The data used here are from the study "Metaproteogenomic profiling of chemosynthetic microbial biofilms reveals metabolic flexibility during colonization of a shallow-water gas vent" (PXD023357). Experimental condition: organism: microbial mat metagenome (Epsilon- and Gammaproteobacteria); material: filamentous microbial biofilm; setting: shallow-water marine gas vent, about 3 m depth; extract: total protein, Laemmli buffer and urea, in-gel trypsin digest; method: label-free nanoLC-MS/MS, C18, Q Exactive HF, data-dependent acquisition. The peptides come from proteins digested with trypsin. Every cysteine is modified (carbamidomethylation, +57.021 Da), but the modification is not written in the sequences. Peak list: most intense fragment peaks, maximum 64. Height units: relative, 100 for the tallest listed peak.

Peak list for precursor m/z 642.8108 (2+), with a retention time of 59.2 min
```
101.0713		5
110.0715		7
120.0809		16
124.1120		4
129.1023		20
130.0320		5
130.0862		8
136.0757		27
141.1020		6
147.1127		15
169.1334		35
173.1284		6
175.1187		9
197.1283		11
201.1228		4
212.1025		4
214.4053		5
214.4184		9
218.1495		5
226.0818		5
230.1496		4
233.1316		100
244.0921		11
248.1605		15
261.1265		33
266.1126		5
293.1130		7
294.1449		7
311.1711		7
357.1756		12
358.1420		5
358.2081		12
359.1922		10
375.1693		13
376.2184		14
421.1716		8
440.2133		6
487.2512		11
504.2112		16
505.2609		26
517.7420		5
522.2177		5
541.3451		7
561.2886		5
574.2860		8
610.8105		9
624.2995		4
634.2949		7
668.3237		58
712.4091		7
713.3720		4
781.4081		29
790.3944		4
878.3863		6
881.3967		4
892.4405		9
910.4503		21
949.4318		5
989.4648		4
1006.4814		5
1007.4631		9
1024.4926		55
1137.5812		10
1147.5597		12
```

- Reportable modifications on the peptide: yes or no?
  Yes, specifically oxidation on M1.

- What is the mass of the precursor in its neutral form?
  1283.607 Da, found by subtracting 1.00728 from the m/z and multiplying the difference by 2.

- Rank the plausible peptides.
  M[Oxidation]LNEIYEQTK
Match probability: 0.99

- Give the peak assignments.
  101.07 imm(Q) | 129.10 y1-H2O | 130.09 y1-NH3 | 136.08 imm(Y) | 147.11 y1 | 197.13 b2-CH4SO | 226.08 internal NE-H2O | 230.15 y2-H2O | 233.13 a2 | 244.09 internal NE | 248.16 y2 | 261.13 b2 | 293.11 internal YE | 311.17 b3-CH4SO | 357.18 internal LNE | 358.14 b3-NH3 | 358.21 y3-H2O | 359.19 y3-NH3 | 375.17 b3 | 376.22 y3 | 421.17 internal YEQ | 440.21 b4-CH4SO | 487.25 y4-H2O | 504.21 b4 | 505.26 y4 | 522.22 internal YEQT | 610.81 precursor-CH4SO++ | 634.29 precursor-NH3++ | 668.32 y5 | 781.41 y6 | 892.44 y7-H2O | 910.45 y7 | 1006.48 y8-H2O | 1007.46 y8-NH3 | 1024.49 y8 | 1137.58 y9

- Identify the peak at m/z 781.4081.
  At m/z 781.4081: y6, corresponding to the last 6 residues (IYEQTK), charge 1+.

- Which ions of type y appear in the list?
  y1, y2, y3, y4, y5, y6, y7, y8 and y9.

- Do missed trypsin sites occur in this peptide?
  None.

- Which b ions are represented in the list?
  b2, b3 and b4.